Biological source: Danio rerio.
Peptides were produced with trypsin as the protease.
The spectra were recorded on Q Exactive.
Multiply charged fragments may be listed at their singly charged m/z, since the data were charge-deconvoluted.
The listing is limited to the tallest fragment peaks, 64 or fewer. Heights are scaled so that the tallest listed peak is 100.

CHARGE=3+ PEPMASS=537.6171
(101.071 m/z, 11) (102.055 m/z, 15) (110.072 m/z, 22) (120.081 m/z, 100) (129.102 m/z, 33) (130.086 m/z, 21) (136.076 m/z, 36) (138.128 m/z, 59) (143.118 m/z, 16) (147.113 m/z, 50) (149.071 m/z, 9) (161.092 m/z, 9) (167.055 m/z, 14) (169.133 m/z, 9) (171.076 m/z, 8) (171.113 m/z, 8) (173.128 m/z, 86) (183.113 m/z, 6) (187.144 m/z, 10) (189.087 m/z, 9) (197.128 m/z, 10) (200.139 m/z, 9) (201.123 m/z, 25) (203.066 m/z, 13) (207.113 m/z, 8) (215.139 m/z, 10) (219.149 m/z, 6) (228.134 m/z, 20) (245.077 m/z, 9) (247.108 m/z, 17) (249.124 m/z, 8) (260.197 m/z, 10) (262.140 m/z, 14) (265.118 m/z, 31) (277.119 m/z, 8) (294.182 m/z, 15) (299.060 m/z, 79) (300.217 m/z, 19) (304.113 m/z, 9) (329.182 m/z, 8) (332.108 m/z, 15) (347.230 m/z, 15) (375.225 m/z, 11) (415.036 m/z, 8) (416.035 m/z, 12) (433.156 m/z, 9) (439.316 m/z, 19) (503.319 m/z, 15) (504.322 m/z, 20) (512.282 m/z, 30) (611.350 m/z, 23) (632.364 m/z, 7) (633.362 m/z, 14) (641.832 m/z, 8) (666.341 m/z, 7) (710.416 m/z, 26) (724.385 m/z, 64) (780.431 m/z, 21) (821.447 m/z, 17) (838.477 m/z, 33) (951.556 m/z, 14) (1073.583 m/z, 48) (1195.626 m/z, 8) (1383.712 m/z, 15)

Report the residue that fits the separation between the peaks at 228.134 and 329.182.
A residue mass of 101.048, that of threonine (T), matches the observed gap of 101.048.

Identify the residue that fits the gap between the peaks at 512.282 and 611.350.
A gap of 99.068 fits valine (V), residue mass 99.068.

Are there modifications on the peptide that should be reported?
None to report.

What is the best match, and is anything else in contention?
GGLTSDEIQVVHLDK
Estimated probability: 99%
Also possible: none found

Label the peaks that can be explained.
Q immonium = 101.07; E immonium = 102.06; H immonium = 110.07; y1-H2O = 129.10; y1-NH3 = 130.09; y1 = 147.11; a3 = 200.14; b3 = 228.13; y2 = 262.14; int TSD = 304.11; b4 = 329.18; int SDE = 332.11; y3 = 375.23; int TSDE = 433.16; y4 = 512.28; y5 = 611.35; y11^2 = 641.83; y6 = 710.42; y7-NH3 = 821.45; y7 = 838.48; y8 = 951.56; y10 = 1195.63; y12 = 1383.71

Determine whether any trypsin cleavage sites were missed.
There are none.